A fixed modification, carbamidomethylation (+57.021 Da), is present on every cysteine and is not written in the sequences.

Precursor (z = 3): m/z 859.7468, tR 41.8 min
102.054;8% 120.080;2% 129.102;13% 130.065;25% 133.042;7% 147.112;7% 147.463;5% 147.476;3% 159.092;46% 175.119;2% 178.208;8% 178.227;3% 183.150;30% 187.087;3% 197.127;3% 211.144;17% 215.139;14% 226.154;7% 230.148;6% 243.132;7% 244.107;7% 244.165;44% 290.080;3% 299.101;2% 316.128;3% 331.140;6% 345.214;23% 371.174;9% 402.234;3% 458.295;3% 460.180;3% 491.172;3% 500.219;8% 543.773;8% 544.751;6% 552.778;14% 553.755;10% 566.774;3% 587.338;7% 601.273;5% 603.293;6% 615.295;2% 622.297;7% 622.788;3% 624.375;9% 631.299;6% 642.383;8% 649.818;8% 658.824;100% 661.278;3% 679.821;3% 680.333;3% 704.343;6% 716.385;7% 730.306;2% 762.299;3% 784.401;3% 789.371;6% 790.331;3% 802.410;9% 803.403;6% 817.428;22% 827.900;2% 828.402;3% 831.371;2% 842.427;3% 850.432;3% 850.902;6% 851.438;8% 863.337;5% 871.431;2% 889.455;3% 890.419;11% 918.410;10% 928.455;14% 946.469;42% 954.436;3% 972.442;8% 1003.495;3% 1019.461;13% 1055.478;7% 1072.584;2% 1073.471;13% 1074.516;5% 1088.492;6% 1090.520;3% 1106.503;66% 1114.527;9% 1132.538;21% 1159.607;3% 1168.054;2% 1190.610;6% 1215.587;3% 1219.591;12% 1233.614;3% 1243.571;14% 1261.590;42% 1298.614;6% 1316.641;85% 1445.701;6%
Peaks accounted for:
147.112: y1
244.165: y2
345.214: y3
458.295: y4
587.338: y5
716.385: y6
817.428: y7
1106.503: y9
553.755: y9(2+)
1219.591: y10
1316.641: y11
658.824: y11(2+)
1445.701: y12
1168.054: y20(2+)
243.132: b2
642.383: b6
802.410: b7
889.455: b8
946.469: b9
1132.538: b10
566.774: b10(2+)
1261.590: b11
631.299: b11(2+)
679.821: b12(2+)
129.102: y1-18
226.154: y2-18
1088.492: y9-18
544.751: y9-18(2+)
1298.614: y11-18
649.818: y11-18(2+)
1215.587: y21-18(2+)
624.375: b6-18
784.401: b7-18
871.431: b8-18
928.455: b9-18
1114.527: b10-18
1243.571: b11-18
622.297: b11-18(2+)
622.788: b11-17(2+)
102.054: a1
215.139: a2
183.150: internal PI-28
211.144: internal PI
230.148: internal TK
244.107: internal GW
290.080: internal CE
316.128: internal WE
331.140: internal GLC
371.174: internal PIC
460.180: internal SGWE
491.172: internal CSGW
500.219: internal EPIC
601.273: internal PICET
730.306: internal PICETE
133.042: Imm-C(cam)
159.092: Imm-W
680.333: b12(2+) iso1
803.403: b7 iso1
Best match: ELTKGLCSGWEPICETEELTPK (99%)
PTMs: only the fixed ones; Calculated mass: 2576.2138 Da; Matched intensity: 78%; Neutral mass: 2576.219 Da; Order taken from the database: E1-L2, T3-L6, C14-E15

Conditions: The sample: run type: standard; material: synthetic tryptic peptide pool. Which instrument and fragmentation? Orbitrap Fusion ETD and HCD. These are synthetic peptides, not a digest.